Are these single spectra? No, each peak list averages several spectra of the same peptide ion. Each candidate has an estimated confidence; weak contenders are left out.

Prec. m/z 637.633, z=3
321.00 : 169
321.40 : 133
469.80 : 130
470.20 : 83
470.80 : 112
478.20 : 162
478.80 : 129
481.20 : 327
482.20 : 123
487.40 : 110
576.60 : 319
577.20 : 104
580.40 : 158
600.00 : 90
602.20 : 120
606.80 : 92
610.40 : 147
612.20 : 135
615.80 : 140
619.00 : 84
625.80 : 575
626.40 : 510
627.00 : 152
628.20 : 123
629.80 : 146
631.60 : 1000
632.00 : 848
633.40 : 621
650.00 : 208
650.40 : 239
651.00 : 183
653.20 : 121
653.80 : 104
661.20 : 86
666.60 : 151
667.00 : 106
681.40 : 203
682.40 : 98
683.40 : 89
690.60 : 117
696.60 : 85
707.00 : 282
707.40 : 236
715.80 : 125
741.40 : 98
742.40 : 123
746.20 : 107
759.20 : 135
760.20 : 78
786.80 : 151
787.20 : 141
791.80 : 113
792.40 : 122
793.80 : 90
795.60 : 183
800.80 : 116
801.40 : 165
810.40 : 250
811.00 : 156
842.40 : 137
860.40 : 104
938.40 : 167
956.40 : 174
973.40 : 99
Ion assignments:
321.00 → y3 +SSK
481.20 → y4 +C[+57.0215]
580.40 → y5 +V
681.40 → y6 +T
810.40 → y7 +E
938.40 → y8 +Q
469.80 → y8^2+
576.60 → y10^2+ +TI
650.40 → y11^2+ +F
800.80 → y14^2+ +TAE
612.20 → b5
759.20 → b6 +F
860.40 → b7 +T
973.40 → b8 +I
487.40 → b8^2+
615.80 → b10^2+ +QE
666.60 → b11^2+ +T
715.80 → b12^2+ +V
842.40 → b7-H2O
631.60 → parent-H2O^3+
482.20 → y4 13C
682.40 → y6 13C
760.20 → b6 13C
Proposed sequence: FYTAEFTIQETVC[+57.0215]SSK - 0.99
PTMs: carbamidomethylation on C13
Calculated mass: 1909.8768 Da
Explained intensity: 38%
Cleavages seen: 10 of 15
Residues the ladder does not order: F1-Y2, T3-E5, S14-K16

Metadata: Sample: Danio rerio. Fragmentation type: CID. Fragments were measured at unit resolution, so match them within 0.5 m/z.